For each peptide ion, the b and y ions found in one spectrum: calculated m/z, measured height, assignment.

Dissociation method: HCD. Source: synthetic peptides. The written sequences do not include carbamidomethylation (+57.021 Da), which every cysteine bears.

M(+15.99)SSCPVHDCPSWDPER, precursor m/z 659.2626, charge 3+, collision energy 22
175.1190 | 30 <y1+>;
235.0747 | 340 <b2+>;
322.1067 | 40 <b3+>;
401.2143 | 500 <y3+>;
408.1624 | 30 <b7++>;
443.7063 | 230 <y7++>;
482.1374 | 70 <b4+>;
516.2413 | 140 <y4+>;
523.7216 | 20 <y8++>;
545.6912 | 180 <b9++>;
581.2351 | 40 <y9++>;
649.7646 | 210 <y10++>;
702.3206 | 200 <y5+>;
747.8251 | 789 <y12++>;
788.2867 | 220 <b13++>;
789.3526 | 110 <y6+>;
827.8405 | 440 <y13++>;
871.3565 | 999 <y14++>;
886.4053 | 210 <y7+>;
914.8725 | 400 <y15++>;
1046.4360 | 60 <y8+>;
1090.3751 | 100 <b9+>

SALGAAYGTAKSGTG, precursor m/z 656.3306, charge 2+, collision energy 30
159.0764 | 310 <b2+>;
177.0870 | 80 <y2+>;
234.1084 | 20 <y3+>;
272.1605 | 170 <b3+>;
321.1405 | 20 <y4+>;
329.1819 | 180 <b4+>;
400.2191 | 290 <b5+>;
421.2061 | 30 <y9++>;
449.2354 | 310 <y5+>;
456.7247 | 10 <y10++>;
471.2562 | 240 <b6+>;
520.2725 | 230 <y6+>;
568.2908 | 70 <b13++>;
577.2960 | 70 <y13++>;
621.3203 | 180 <y7+>;
634.3195 | 70 <b7+>;
678.3417 | 999 <y8+>;
691.3409 | 10 <b8+>;
792.3887 | 10 <b9+>;
841.4050 | 849 <y9+>;
863.4258 | 20 <b10+>;
912.4421 | 619 <y10+>;
983.4792 | 180 <y11+>;
1040.5007 | 460 <y12+>;
1078.5527 | 20 <b12+>;
1135.5742 | 40 <b13+>;
1153.5848 | 50 <y13+>

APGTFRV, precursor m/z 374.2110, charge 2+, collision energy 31
118.0863 | 10 <y1+>;
169.0972 | 40 <b2+>;
274.1874 | 10 <y2+>;
338.6925 | 370 <y6++>;
421.2558 | 60 <y3+>;
522.3035 | 150 <y4+>;
579.3250 | 999 <y5+>;
676.3777 | 130 <y6+>

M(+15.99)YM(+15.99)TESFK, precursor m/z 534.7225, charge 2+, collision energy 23
147.1128 | 210 <y1+>;
294.1812 | 120 <y2+>;
311.1060 | 420 <b2+>;
379.6731 | 40 <y6++>;
381.2133 | 340 <y3+>;
458.1414 | 180 <b3+>;
461.2048 | 100 <y7++>;
510.2558 | 140 <y4+>;
559.1891 | 60 <b4+>;
611.3035 | 629 <y5+>;
688.2317 | 100 <b5+>;
758.3389 | 999 <y6+>;
775.2637 | 60 <b6+>;
921.4022 | 350 <y7+>

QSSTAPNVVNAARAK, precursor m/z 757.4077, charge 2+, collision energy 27
147.1128 | 20 <y1+>;
216.0979 | 70 <b2+>;
218.1499 | 30 <y2+>;
374.2510 | 30 <y3+>;
404.1776 | 30 <b4+>;
445.2881 | 20 <y4+>;
475.2147 | 140 <b5+>;
516.3253 | 30 <y5+>;
520.3040 | 310 <y10++>;
555.8226 | 30 <y11++>;
630.3682 | 120 <y6+>;
649.8624 | 130 <y13++>;
684.3549 | 70 <b14++>;
693.3784 | 30 <y14++>;
729.4366 | 160 <y7+>;
942.5479 | 30 <y9+>;
1039.6007 | 999 <y10+>;
1110.6378 | 130 <y11+>;
1211.6855 | 70 <y12+>;
1298.7175 | 70 <y13+>

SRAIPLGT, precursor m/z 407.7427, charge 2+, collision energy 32
120.0655 | 370 <y1+>;
177.0870 | 170 <y2+>;
244.1404 | 50 <b2+>;
263.1608 | 150 <b5++>;
315.1775 | 120 <b3+>;
387.2238 | 50 <y4+>;
428.2616 | 999 <b4+>;
525.3143 | 60 <b5+>;
638.3984 | 450 <b6+>;
695.4199 | 220 <b7+>